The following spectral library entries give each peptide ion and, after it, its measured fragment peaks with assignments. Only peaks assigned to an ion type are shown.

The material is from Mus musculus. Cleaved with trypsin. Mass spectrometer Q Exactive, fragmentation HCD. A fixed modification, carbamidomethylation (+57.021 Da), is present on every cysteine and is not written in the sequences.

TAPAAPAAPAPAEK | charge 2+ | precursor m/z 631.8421
129.1025/13.54 = y1-18, 130.0869/6.12 = y1-17, 141.1025/13.88 = internal AP-28, 145.0978/7.87 = a2, 147.1131/9.12 = y1, 169.0976/40.48 = internal AP, 173.0928/6.51 = b2, 240.1349/64.36 = internal APA
311.1725/5.82 = internal APAA, 323.1729/7.68 = b4-18, 341.1835/9.38 = b4, 384.2260/4.96 = a5, 394.2090/13.76 = b5-18, 408.2252/5.38 = internal PAAPA, 412.2197/7.73 = b5, 426.2360/19.57 = y9^2
444.2480/11.44 = y4, 461.7551/9.36 = y10^2, 479.2619/4.44 = internal PAAPAA, 545.8004/29.15 = y12^2, 612.3373/24.74 = y6, 683.3724/7.60 = y7, 754.4099/5.52 = y8, 851.4642/100.00 = y9
922.5066/13.61 = y10, 993.5374/4.35 = y11, 1090.5834/5.92 = y12
Confidence: confident, 99%

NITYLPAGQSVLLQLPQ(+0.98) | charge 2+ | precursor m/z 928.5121
136.0760/6.06 = imm Y, 183.1501/4.00 = internal LP-28, 200.1397/6.54 = a2, 211.1443/2.02 = internal LP, 227.1033/1.84 = y2-18, 228.1353/7.72 = b2, 242.1506/4.93 = internal LQ, 245.1138/100.00 = y2
311.1718/10.68 = b3-18, 329.1829/4.50 = b3, 354.1801/6.96 = internal PAGQ, 355.2359/3.74 = internal LLQ, 358.1991/10.11 = y3, 378.2037/1.78 = internal ITY, 474.2383/13.54 = b4-18, 492.2467/5.71 = b4
577.3328/1.75 = a5, 605.3283/8.14 = b5, 1126.5786/2.10 = b11-18, 1144.6136/1.93 = b11, 1257.6775/4.30 = b12, 1498.8356/1.84 = b14
Confidence: confident, 99%

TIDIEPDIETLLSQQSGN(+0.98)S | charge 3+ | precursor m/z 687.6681
173.1292/10.44 = internal LS-28, 187.1445/100.00 = a2, 201.1240/37.21 = internal LS, 203.0669/21.18 = y2-18, 213.0876/22.20 = internal PD, 215.1396/33.28 = b2, 216.0985/19.96 = internal SQ, 221.0768/26.22 = y2
229.1187/15.26 = internal ID, 260.0879/13.72 = y3-18, 278.0986/5.46 = y3, 326.1725/13.04 = internal PDI, 330.1660/39.04 = b3, 344.1564/9.81 = internal SQQ, 358.1639/5.71 = internal DIE, 365.1309/11.60 = y4
455.2159/20.32 = internal DIEP, 493.1906/14.25 = y5, 544.2958/6.00 = a5, 556.2642/5.62 = internal PDIET, 572.2941/22.47 = b5, 603.2438/5.92 = y6-18, 669.3413/5.35 = b6, 708.2821/13.53 = y7
784.3786/12.17 = b7, 1026.5093/12.57 = b9, 1109.5334/12.49 = b10-18, 1127.5509/10.33 = b10
Confidence: confident, 98%